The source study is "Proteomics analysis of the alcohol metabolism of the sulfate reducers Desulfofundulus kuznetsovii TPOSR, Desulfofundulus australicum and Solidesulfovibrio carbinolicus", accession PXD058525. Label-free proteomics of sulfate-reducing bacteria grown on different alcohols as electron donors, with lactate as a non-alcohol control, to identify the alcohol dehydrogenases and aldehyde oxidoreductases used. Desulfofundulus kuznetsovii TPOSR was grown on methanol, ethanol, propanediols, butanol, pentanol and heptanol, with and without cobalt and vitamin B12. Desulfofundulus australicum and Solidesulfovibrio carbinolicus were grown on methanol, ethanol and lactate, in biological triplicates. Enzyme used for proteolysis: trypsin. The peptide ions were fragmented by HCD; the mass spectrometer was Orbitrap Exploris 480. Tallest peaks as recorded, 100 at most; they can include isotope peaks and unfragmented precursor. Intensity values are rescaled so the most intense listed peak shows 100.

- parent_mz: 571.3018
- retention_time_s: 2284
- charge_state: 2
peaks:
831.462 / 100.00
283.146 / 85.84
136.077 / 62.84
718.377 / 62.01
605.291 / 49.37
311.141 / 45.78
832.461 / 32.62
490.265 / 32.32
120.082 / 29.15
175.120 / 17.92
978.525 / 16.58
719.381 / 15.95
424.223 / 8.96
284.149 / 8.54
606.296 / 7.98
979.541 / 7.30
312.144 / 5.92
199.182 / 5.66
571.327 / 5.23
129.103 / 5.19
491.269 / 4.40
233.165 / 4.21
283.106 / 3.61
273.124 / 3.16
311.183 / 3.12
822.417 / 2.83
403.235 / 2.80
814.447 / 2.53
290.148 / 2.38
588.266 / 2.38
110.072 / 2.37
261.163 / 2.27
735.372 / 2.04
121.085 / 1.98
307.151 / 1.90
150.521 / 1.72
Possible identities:
- YFLLDSLDR (confidence 99%)
Modified residues: none
Monoisotopic mass: 1140.5815 Da
Cleavages seen: 8 of 8
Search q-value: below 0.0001
Protein: Protein translocase subunit SecA (secA, A0A4P6HRF0)
Protein positions: 709-717
Residues the ladder does not order: none
Interpreted peaks:
m/z 120.082: immonium F
m/z 121.085: immonium F isotope
m/z 136.077: immonium Y
m/z 175.120: y1+
m/z 233.165: int FL-CO
m/z 261.163: int FL
m/z 273.124: y2-NH3+
m/z 283.146: a2+
m/z 284.149: a2+ isotope
m/z 290.148: y2+
m/z 311.141: b2+
m/z 312.144: b2+ isotope
m/z 403.235: y3+
m/z 424.223: b3+
m/z 490.265: y4+
m/z 491.269: y4+ isotope
m/z 588.266: y5-NH3+
m/z 605.291: y5+
m/z 606.296: y5+ isotope
m/z 718.377: y6+
m/z 719.381: y6+ isotope
m/z 831.462: y7+
m/z 832.461: y7+ isotope
m/z 978.525: y8+